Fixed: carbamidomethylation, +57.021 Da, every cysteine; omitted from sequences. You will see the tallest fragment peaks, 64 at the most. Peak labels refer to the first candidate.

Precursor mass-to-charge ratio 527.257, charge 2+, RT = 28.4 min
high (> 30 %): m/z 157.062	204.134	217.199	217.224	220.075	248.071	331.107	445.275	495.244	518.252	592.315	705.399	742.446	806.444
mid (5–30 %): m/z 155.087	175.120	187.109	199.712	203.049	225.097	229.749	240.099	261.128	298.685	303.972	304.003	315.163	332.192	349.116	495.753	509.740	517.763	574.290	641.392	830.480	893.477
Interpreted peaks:
* 187.109 = y2-NH3
* 204.134 = y2
* 220.075 = a2
* 248.071 = b2
* 261.128 = int IM(ox)
* 315.163 = y3-NH3
* 331.107 = b3-H2O
* 332.192 = y3
* 349.116 = b3
* 445.275 = y4
* 518.252 = parent-H2O^2
* 592.315 = y5
* 705.399 = y6
* 742.446 = y7-CH4SO
* 806.444 = y7
* 893.477 = y8
ID: CSTIM(ox)LQGK (prob. 99%)
Modified residues: oxidation on M5
Explained intensity: 57%
Bonds covered: 7 of 8
Taxon: Danio rerio

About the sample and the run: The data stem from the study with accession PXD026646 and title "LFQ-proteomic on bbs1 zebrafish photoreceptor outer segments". The sample was obtained from Danio rerio. The digest was prepared with trypsin. How were the spectra acquired? On Q Exactive HF, using HCD.